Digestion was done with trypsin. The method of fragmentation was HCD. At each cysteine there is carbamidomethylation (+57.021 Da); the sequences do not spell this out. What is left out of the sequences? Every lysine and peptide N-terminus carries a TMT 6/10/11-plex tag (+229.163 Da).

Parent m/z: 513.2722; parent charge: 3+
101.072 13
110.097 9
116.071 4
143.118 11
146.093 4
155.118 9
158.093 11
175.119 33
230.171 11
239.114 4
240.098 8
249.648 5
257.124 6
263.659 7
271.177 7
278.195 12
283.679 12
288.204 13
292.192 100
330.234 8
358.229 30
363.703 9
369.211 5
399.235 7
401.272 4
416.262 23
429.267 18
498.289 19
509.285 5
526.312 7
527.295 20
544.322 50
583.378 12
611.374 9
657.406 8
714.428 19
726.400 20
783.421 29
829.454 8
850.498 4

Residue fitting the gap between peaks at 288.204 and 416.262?
Observed 128.058, residue mass 128.059, matched to glutamine (Q).

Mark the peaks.
y1 +R at 175.119 | y2 +L at 288.204 | y3 +Q at 416.262 | y4 +Q at 544.322 | y5 +L at 657.406 | y6 +G at 714.428 | y7 +D at 829.454 | b1 +Q at 358.229 | b2 +A at 429.267 | y1-NH3 at 158.093 | y2-NH3 at 271.177 | y3-NH3 at 399.235 | y4-H2O at 526.312 | y4-NH3 at 527.295 | b3-H3PO4 at 498.289 | b4-H3PO4 at 611.374 | b5-H3PO4 at 726.400 | b6-H3PO4 at 783.421 | a1 at 330.234 | a2 at 401.272 | internal-QQ at 257.124 | Imm-Q at 101.072 | intact tag at 230.171

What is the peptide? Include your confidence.
QAS(+79.97)LDGLQQLR
Match confidence: 99%

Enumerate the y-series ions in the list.
y1, y2, y3, y4, y5, y6 and y7.

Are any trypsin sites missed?
Missed cleavages: none.